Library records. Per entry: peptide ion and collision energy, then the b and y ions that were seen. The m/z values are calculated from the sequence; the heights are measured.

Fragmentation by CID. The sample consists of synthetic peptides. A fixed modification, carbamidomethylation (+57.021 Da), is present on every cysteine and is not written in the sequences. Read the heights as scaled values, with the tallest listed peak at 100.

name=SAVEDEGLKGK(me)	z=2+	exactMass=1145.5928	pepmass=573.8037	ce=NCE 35
m/z (Th)   RA (%)     assignment
--------------------------------
218.15     9          y2
258.14     9          b3
323.20     1          y6++
346.24     7          y3
380.71     4          y7++
387.19     4          b4
445.23     18         y8++
459.33     3          y4
465.23     2          b9++
494.77     100        y9++
502.21     12         b5
516.35     22         y5
530.29     12         y10++
631.26     5          b6
645.39     36         y6
688.28     2          b7
760.42     45         y7
801.36     6          b8
889.46     52         y8
929.46     2          b9
986.48     3          b10
988.53     15         y9
END

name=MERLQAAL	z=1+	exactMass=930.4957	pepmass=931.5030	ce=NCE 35
m/z (Th)   RA (%)     assignment
--------------------------------
417.19     47         b3
515.32     4          y5
530.28     19         b4
658.33     18         b5
671.42     100        y6
729.37     27         b6
800.46     87         y7
END

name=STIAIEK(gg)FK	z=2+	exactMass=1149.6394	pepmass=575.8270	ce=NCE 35
m/z (Th)   RA (%)     assignment
--------------------------------
189.09     2          b2
294.18     15         y2
302.17     13         b3
373.21     51         b4
389.73     4          y5++
425.25     4          y6++
429.24     11         b7++
481.79     88         y7++
486.29     26         b5
502.77     14         b8++
532.31     4          y8++
536.32     33         y3
615.33     4          b6
665.36     100        y4
778.45     79         y5
849.48     90         y6
857.47     78         b7
962.57     20         y7
1004.54    20         b8
END

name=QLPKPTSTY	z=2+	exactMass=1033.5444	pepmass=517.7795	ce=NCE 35
m/z (Th)   RA (%)     assignment
--------------------------------
182.08     15         y1
242.15     25         b2
283.13     7          y2
370.16     5          y3
397.21     81         y7++
427.24     15         b8++
568.26     24         y5
665.40     2          b6
696.36     4          y6
752.43     2          b7
793.41     100        y7
853.48     7          b8
END

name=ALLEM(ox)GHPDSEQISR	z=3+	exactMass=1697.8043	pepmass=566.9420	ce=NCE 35
m/z (Th)   RA (%)     assignment
--------------------------------
185.13     4          b2
298.21     2          b3
466.23     3          y8++
636.79     5          y11++
701.31     16         y12++
757.85     100        y13++
931.45     2          y8
END

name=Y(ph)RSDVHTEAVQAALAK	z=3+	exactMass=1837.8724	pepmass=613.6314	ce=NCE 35
m/z (Th)   RA (%)     assignment
--------------------------------
200.57     1          b2++
218.15     4          y2
237.16     10         y5++
244.09     2          b3++
301.60     3          b4++
331.23     4          y3
350.72     1          y7++
386.24     2          y8++
400.14     1          b2
402.27     2          y4
419.67     13         b6++
450.76     1          y9++
470.19     13         b7++
473.31     6          y5
487.17     2          b3
501.28     5          y10++
534.71     21         b8++
569.81     16         y11++
570.23     20         b9++
601.37     28         y6
602.20     100        b4
619.76     6          b10++
676.86     1          y13++
683.79     11         b11++
700.44     8          y7
701.27     18         b5
719.31     16         b12++
720.38     4          y14++
754.83     22         b13++
771.47     17         y8
798.43     4          y15++
811.37     10         b14++
838.32     15         b6
846.89     12         b15++
900.51     18         y9
1001.56    22         y10
END

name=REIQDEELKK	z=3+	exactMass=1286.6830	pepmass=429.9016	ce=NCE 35
m/z (Th)   RA (%)     assignment
--------------------------------
147.11     15         y1
194.65     6          y3++
259.17     8          y4++
264.15     9          b4++
275.21     12         y2
286.15     28         b2
321.66     6          b5++
323.69     48         y5++
381.21     22         y6++
386.19     3          b6++
388.29     37         y3
399.24     100        b3
445.23     2          y7++
450.71     3          b7++
501.78     6          y8++
517.33     57         y4
527.29     52         b4
571.30     11         b9++
642.32     91         b5
646.38     25         y5
761.40     48         y6
771.36     15         b6
900.41     11         b7
1013.49    14         b8
END

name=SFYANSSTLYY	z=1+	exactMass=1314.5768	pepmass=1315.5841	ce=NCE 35
m/z (Th)   RA (%)     assignment
--------------------------------
469.21     1          b4
583.25     4          b5
646.31     2          y5
670.28     6          b6
733.34     4          y6
757.32     4          b7
847.38     6          y7
858.36     6          b8
918.42     40         y8
971.45     58         b9
1081.48    30         y9
1134.51    100        b10
END